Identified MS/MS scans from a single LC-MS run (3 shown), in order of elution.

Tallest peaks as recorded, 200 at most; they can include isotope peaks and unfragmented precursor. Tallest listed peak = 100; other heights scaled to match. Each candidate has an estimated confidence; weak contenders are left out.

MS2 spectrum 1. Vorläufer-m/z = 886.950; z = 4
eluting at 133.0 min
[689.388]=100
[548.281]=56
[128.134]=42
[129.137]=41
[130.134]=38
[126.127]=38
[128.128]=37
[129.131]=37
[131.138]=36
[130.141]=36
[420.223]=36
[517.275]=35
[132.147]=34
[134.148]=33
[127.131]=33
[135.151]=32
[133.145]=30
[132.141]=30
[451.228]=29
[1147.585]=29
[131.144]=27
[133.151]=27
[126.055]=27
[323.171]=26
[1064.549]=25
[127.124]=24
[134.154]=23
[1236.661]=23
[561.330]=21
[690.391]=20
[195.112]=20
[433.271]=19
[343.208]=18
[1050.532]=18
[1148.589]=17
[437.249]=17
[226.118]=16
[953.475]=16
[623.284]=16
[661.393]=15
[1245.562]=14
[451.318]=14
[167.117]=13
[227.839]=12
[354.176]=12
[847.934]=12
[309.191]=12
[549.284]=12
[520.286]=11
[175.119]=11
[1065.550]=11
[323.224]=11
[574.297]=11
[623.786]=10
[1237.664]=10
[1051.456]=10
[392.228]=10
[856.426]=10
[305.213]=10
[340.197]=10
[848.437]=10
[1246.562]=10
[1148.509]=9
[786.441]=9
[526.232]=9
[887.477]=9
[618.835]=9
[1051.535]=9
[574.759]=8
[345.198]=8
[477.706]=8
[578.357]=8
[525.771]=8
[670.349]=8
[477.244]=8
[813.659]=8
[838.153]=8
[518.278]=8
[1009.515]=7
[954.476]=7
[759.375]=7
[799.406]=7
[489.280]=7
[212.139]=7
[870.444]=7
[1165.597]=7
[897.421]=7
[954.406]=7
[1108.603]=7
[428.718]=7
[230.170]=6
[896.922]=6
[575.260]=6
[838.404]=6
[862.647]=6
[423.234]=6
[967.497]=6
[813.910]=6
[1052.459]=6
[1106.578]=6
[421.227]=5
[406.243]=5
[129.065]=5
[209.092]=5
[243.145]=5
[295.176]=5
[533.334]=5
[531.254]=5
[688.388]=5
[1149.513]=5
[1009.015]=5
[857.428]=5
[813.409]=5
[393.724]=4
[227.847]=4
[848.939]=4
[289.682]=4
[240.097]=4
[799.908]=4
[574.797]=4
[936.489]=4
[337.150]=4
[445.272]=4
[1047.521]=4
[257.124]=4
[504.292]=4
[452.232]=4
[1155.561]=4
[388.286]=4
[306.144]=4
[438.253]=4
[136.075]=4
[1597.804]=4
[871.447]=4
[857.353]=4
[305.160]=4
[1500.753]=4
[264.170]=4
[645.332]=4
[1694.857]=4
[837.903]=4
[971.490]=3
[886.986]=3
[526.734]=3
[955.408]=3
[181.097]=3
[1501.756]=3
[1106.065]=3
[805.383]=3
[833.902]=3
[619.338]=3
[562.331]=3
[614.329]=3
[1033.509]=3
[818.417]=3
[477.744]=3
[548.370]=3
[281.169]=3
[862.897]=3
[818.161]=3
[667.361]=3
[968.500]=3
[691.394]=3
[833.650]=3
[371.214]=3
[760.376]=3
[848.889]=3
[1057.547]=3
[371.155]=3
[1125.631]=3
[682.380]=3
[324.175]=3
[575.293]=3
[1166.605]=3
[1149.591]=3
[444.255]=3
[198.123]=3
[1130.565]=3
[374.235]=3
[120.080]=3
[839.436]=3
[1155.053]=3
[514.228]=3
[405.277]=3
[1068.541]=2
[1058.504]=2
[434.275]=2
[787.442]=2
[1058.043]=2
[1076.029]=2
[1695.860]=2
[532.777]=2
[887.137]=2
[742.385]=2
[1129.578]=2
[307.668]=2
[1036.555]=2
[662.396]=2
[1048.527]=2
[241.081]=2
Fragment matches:
175.12,y1
343.21,y3
857.35,y7
954.41,y8
477.71,y8^2
1051.46,y9
526.23,y9^2
1148.51,y10
574.76,y10^2
1245.56,y11
623.28,y11^2
896.92,y16^2
1155.05,y21^2
433.27,b1
561.33,b2
689.39,b3
786.44,b4
1108.60,b7
1236.66,b8
759.38,y7-H3PO4
856.43,y8-H3PO4
428.72,y8-H3PO4^2
953.48,y9-H3PO4
477.24,y9-H3PO4^2
1050.53,y10-H3PO4
525.77,y10-H3PO4^2
1147.59,y11-H3PO4
574.30,y11-H3PO4^2
1500.75,y14-H3PO4
1597.80,y15-H3PO4
799.41,y15-H3PO4^2
1694.86,y16-H3PO4
847.93,y16-H3PO4^2
1009.02,y19-H3PO4^2
1057.55,y20-H3PO4^2
1106.07,y21-H3PO4^2
405.28,a1
533.33,a2
661.39,a3
167.12,internal PP-CO
195.11,internal PP
198.12,internal QP-CO
226.12,internal QP
257.12,internal QQ
323.17,internal QPP
354.18,internal QQP
420.22,internal QPPP
451.23,internal QQPP
517.28,internal PPPPQ
548.28,internal PPPQQ
614.33,internal PPPPQP
645.33,internal PPPQQP
136.08,Imm-Y
305.21,tag ion
126.13,reporter ion
127.12,reporter ion
127.13,reporter ion
128.13,reporter ion
128.13,reporter ion
129.13,reporter ion
129.14,reporter ion
130.13,reporter ion
130.14,reporter ion
131.14,reporter ion
131.14,reporter ion
132.14,reporter ion
132.15,reporter ion
133.15,reporter ion
133.15,reporter ion
134.15,reporter ion
134.15,reporter ion
135.15,reporter ion
324.18,internal QPP isotope
421.23,internal QPPP isotope
434.28,b1 isotope
452.23,internal QQPP isotope
477.74,y9-H3PO4^2 isotope
518.28,internal PPPPQ isotope
526.73,y9^2 isotope
549.28,internal PPPQQ isotope
562.33,b2 isotope
574.80,y11-H3PO4^2 isotope
575.26,y10^2 isotope
623.79,y11^2 isotope
662.40,a3 isotope
690.39,b3 isotope
691.39,b3 2nd isotope
760.38,y7-H3PO4 isotope
787.44,b4 isotope
799.91,y15-H3PO4^2 isotope
848.44,y16-H3PO4^2 isotope
848.94,y16-H3PO4^2 2nd isotope
857.43,y8-H3PO4 isotope
897.42,y16^2 isotope
954.48,y9-H3PO4 isotope
955.41,y8 isotope
1009.52,y19-H3PO4^2 isotope
1051.54,y10-H3PO4 isotope
1052.46,y9 isotope
1058.04,y20-H3PO4^2 isotope
1148.59,y11-H3PO4 isotope
1149.51,y10 isotope
1149.59,y11-H3PO4 2nd isotope
1155.56,y21^2 isotope
1237.66,b8 isotope
1246.56,y11 isotope
1501.76,y14-H3PO4 isotope
1695.86,y16-H3PO4 isotope
Interpretation: (tmtpro)-QQQPPPQQPPPPQPPPQQPPPPPSYS(ph)PAR
Reliability: very likely, 85%
Other contenders: (tmtpro)-QQQPPPQQPPPPQPPPQQPPPPPS(ph)YSPAR (long shot, 10%)
Molecular formula: C152[13C]7H240N41[15N]2O47P | Monoisotopic mass: 3543.7625 Da | From protein: Heterogeneous nuclear ribonucleoprotein U-like protein 1 (HNRNPUL1, Q9BUJ2) | Protein's organism: Homo sapiens | Order taken from the database: P5-Q7, P9-Q13, P14-Q18, P23-S26, P27-A28

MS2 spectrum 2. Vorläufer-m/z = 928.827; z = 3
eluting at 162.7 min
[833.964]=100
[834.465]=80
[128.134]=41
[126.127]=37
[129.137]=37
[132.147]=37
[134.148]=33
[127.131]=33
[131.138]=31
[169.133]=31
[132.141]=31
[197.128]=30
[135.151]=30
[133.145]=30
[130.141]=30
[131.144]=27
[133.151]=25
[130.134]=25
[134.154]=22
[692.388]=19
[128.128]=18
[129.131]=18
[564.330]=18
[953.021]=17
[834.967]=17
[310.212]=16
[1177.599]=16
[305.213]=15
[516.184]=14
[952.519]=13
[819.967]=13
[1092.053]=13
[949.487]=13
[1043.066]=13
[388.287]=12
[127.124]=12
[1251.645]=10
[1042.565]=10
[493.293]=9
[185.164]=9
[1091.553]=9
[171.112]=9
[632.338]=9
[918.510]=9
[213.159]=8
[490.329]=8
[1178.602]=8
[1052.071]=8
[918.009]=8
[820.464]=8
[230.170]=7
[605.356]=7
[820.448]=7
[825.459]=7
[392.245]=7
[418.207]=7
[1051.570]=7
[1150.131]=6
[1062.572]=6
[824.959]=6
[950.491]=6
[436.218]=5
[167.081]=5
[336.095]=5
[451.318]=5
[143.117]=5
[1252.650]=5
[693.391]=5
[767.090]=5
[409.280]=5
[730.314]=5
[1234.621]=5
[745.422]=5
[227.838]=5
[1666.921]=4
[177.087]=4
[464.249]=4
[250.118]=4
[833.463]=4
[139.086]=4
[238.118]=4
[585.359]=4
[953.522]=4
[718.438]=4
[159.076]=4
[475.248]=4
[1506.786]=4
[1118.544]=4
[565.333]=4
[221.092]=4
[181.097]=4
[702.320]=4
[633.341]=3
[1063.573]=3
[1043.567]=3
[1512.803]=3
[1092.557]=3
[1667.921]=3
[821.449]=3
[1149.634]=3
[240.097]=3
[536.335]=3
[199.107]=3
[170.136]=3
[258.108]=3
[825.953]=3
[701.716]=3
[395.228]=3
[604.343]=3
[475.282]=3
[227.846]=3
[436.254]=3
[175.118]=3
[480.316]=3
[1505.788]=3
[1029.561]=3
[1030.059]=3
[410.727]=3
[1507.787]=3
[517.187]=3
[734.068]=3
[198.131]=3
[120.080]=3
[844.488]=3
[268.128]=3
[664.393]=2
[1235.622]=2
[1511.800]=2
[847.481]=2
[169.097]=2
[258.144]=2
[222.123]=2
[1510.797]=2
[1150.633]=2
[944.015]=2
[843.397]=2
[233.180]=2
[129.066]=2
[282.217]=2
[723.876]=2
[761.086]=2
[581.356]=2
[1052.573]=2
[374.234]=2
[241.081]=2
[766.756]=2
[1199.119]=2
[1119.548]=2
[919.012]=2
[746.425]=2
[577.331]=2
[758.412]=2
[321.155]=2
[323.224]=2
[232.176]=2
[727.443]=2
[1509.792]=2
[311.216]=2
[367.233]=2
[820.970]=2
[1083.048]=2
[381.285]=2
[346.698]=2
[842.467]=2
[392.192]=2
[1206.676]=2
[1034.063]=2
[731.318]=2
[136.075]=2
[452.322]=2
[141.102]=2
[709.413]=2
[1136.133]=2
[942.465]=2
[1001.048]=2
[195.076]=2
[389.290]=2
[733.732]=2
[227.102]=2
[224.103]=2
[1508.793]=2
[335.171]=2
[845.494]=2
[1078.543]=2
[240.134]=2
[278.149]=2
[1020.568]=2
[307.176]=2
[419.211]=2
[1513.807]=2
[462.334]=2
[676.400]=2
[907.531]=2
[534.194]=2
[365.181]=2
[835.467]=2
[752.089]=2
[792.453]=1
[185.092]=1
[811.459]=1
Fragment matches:
177.09,y2
585.36,y6
1118.54,y11
392.25,b1
493.29,b2
564.33,b3
692.39,b4
820.45,b5
949.49,b6
1062.57,b7
1177.60,b8
1234.62,b9
1666.92,b10
833.96,b10^2
918.01,b12^2
159.08,y2-H2O
258.14,y3-H2O
1020.57,y11-H3PO4
475.28,b2-H2O
824.96,b10-H2O^2
952.52,b13-H3PO4^2
1001.05,b14-H3PO4^2
1051.57,b15-H3PO4^2
1091.55,b15-H2O^2
1149.63,b17-H3PO4^2
536.34,a3
664.39,a4
792.45,a5
310.21,internal PVI
336.10,internal PAS(ph)
395.23,internal PTPV
409.28,internal PVIV
480.32,internal PVIVA
534.19,internal PAS(ph)PT
605.36,internal DGK(tmtpro)
718.44,internal LDGK(tmtpro)
305.21,tag ion
126.13,reporter ion
127.12,reporter ion
127.13,reporter ion
128.13,reporter ion
128.13,reporter ion
129.13,reporter ion
129.14,reporter ion
130.13,reporter ion
130.14,reporter ion
131.14,reporter ion
131.14,reporter ion
132.14,reporter ion
132.15,reporter ion
133.15,reporter ion
133.15,reporter ion
134.15,reporter ion
134.15,reporter ion
135.15,reporter ion
311.22,internal PVI isotope
565.33,b3 isotope
693.39,b4 isotope
821.45,b5 isotope
825.46,b10-H2O^2 isotope
825.95,b10-H2O^2 2nd isotope
834.47,b10^2 isotope
834.97,b10^2 2nd isotope
835.47,b10^2 3rd isotope
918.51,b12^2 isotope
919.01,b12^2 2nd isotope
950.49,b6 isotope
953.02,b13-H3PO4^2 isotope
953.52,b13-H3PO4^2 2nd isotope
1052.07,b15-H3PO4^2 isotope
1052.57,b15-H3PO4^2 2nd isotope
1063.57,b7 isotope
1092.05,b15-H2O^2 isotope
1092.56,b15-H2O^2 2nd isotope
1119.55,y11 isotope
1150.13,b17-H3PO4^2 isotope
1150.63,b17-H3PO4^2 2nd isotope
1178.60,b8 isotope
1235.62,b9 isotope
1667.92,b10 isotope
Interpretation: (tmtpro)-STAQQELDGK(tmtpro)PAS(ph)PTPVIVAS
Reliability: very likely, 95%
Molecular formula: C106[13C]14H201N26[15N]4O42P | Monoisotopic mass: 2783.4603 Da | From protein: Coatomer subunit beta' (COPB2, P35606) | Protein's organism: Homo sapiens | Order taken from the database: P11-A12, S13-T15, P16-V19, A20-S21

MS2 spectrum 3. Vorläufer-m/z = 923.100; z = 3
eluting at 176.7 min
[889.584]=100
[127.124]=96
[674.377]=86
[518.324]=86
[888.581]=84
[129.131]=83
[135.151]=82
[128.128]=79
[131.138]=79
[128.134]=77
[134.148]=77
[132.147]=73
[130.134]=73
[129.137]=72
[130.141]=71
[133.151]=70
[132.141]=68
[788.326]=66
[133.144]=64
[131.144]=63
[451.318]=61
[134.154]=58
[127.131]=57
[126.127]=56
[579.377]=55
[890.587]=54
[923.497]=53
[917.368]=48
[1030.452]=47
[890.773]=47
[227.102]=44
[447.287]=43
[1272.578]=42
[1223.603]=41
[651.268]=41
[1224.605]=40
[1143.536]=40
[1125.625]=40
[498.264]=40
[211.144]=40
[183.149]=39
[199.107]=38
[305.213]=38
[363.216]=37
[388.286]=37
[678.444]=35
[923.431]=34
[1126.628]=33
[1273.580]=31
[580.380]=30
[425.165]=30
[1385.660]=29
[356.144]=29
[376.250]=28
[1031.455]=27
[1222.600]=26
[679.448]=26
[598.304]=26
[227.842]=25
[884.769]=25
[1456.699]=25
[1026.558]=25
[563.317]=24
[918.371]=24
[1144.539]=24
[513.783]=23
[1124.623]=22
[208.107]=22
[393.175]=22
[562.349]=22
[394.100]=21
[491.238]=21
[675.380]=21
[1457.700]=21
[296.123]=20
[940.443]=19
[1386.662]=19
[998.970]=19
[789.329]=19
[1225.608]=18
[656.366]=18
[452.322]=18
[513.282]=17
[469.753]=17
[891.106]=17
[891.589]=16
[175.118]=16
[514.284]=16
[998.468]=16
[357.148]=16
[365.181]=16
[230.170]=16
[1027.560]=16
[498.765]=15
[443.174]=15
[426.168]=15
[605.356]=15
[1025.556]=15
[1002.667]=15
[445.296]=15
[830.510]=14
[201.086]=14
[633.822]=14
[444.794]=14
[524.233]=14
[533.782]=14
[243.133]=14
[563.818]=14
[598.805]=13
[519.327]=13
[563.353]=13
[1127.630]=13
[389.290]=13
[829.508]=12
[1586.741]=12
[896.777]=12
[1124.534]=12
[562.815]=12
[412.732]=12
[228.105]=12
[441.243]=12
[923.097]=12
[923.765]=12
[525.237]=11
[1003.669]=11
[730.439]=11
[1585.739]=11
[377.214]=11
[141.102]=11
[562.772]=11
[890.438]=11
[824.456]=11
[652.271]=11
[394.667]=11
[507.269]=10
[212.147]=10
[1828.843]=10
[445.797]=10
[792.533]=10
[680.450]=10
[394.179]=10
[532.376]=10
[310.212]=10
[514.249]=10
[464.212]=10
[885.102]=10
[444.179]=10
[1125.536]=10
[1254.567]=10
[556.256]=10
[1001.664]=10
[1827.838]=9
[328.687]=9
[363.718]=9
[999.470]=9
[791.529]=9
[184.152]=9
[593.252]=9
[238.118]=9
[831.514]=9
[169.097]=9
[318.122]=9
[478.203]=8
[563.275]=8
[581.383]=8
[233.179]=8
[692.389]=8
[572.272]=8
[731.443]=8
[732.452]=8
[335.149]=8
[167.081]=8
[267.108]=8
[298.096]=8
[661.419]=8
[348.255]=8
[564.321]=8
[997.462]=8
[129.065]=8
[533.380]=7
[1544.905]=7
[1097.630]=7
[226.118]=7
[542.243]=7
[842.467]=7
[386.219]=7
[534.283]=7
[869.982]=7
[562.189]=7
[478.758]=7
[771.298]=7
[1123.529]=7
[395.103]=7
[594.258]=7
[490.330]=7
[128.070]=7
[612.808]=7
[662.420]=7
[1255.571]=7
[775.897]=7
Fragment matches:
175.12,y1
335.15,y2
491.24,y4
651.27,y5
788.33,y6
394.67,y6^2
917.37,y7
1030.45,y8
1143.54,y9
572.27,y9^2
1272.58,y10
1385.66,y11
1456.70,y12
1585.74,y13
1827.84,y17
998.47,y19^2
376.25,b1
447.29,b2
518.32,b3
605.36,b4
940.44,b7
997.46,b8
318.12,y2-NH3
771.30,y6-NH3
1254.57,y10-H2O
674.38,b5-H3PO4
842.47,b7-H3PO4
348.26,a1
490.33,a3
890.44,precursor-H3PO4^3
923.10,precursor^3
226.12,internal PAG
305.21,tag ion
126.13,reporter ion
127.12,reporter ion
127.13,reporter ion
128.13,reporter ion
128.13,reporter ion
129.13,reporter ion
129.14,reporter ion
130.13,reporter ion
130.14,reporter ion
131.14,reporter ion
131.14,reporter ion
132.14,reporter ion
132.15,reporter ion
133.14,reporter ion
133.15,reporter ion
134.15,reporter ion
134.15,reporter ion
135.15,reporter ion
519.33,b3 isotope
652.27,y5 isotope
675.38,b5-H3PO4 isotope
789.33,y6 isotope
918.37,y7 isotope
923.43,precursor^3 isotope
923.77,precursor^3 2nd isotope
998.97,y19^2 isotope
999.47,y19^2 2nd isotope
1031.46,y8 isotope
1144.54,y9 isotope
1255.57,y10-H2O isotope
1273.58,y10 isotope
1386.66,y11 isotope
1457.70,y12 isotope
1586.74,y13 isotope
1828.84,y17 isotope
Interpretation: (tmtpro)-AAASS(ph)PAGGGAEALELLEHC(cam)GVC(cam)R
Reliability: near certain, 99%
Molecular formula: C105[13C]7H185N32[15N]2O41PS2 | Monoisotopic mass: 2766.2791 Da | From protein: Transcription intermediary factor 1-beta (TRIM28, Q13263) | Protein's organism: Homo sapiens | Order taken from the database: P6-A7, G9-A11, G21-V22

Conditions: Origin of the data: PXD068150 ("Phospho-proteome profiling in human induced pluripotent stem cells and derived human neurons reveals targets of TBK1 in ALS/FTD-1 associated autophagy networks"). Sample: Homo sapiens. Recorded for this sample: method: TMTpro 18-plex, Orbitrap HCD MS2. Protein cleavage by trypsin. The peptide ions were fragmented by HCD.